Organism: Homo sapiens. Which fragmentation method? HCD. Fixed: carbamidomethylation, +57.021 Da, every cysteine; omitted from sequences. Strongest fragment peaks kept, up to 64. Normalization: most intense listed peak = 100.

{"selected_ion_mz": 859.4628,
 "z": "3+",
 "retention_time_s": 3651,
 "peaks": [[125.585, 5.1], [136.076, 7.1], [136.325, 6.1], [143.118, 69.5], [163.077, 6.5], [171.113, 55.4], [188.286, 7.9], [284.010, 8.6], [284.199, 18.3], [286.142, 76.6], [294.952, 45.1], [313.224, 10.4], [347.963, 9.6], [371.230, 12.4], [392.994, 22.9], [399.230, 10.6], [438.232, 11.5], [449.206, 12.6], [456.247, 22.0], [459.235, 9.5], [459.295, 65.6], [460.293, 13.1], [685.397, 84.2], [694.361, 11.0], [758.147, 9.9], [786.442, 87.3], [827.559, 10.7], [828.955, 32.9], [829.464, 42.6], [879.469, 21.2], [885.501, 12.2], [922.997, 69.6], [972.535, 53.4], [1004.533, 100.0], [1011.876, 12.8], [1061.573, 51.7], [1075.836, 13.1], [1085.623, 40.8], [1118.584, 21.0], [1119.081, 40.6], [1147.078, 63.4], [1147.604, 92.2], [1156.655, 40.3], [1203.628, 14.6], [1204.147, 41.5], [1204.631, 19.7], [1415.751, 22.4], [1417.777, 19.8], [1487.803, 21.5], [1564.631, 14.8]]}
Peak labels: 459.295 (y(4)), 685.397 (y(6)), 786.442 (y(7)), 885.501 (y(8)), 972.535 (y(9)), 1085.623 (y(10)), 1156.655 (y(11)), 1415.751 (y(13)), 828.955 (y(16)²⁺), 879.469 (y(17)²⁺), 922.997 (y(18)²⁺), 1004.533 (y(19)²⁺), 1118.584 (y(21)²⁺), 1147.078 (y(22)²⁺), 1203.628 (y(23)²⁺), 171.113 (b(2)), 284.199 (b(3)), 456.247 (b(5)), 438.232 (b(5)-H2O), 143.118 (a(2)), 286.142 (internal IGD), 371.230 (internal ALSV), 449.206 (internal GDIY), 136.076 (imm Y), 829.464 (y(16)²⁺ M+1), 1119.081 (y(21)²⁺ M+1)
Match: GIIGDIYSTGLAMQALSVTPEPSKK (very strong, 99%)
Formula: C114H190N28O37S
Protein: Cobalamin binding intrinsic factor (CBLIF, P27352)
Location: 218-242
Observed mass: 2575.367 Da